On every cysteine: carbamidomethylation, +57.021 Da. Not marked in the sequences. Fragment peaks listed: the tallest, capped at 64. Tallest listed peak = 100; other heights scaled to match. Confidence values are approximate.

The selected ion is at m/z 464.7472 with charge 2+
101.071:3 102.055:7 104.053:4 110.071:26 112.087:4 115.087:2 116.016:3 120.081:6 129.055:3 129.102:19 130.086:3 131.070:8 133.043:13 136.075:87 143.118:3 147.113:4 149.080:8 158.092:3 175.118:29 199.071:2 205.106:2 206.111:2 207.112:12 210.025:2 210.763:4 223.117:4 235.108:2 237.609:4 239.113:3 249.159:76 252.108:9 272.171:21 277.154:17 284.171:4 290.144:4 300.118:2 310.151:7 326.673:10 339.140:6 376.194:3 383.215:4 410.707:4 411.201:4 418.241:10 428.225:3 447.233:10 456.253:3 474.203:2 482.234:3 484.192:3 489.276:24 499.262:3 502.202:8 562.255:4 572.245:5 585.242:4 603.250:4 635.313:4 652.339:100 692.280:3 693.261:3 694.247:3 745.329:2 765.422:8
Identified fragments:
175.118	y(1)
290.144	y(2)
418.241	y(3)
489.276	y(4)
652.339	y(5)
326.673	y(5)^2+
765.422	y(6)
383.215	y(6)^2+
277.154	b(2)
158.092	y(1)-NH3
635.313	y(5)-NH3
249.159	a(2)
207.112	internal YA-CO
235.108	internal YA
112.087	immonium R-NH3
136.075	immonium Y
Possible sequences:
  YIYAKDR | 99%
Formula: C43H65N11O12 | Bond coverage: 6 of 6 | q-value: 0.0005 | Measured neutral mass: 927.480 Da

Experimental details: Species: Mus musculus. The sample: strain: C57BL/6; material: testis lysate; treatment: anti-TSSK2 immunoprecipitation; extract: co-immunoprecipitation on Protein G beads. Cleavage enzyme: trypsin. These are HCD spectra acquired on Q Exactive HF.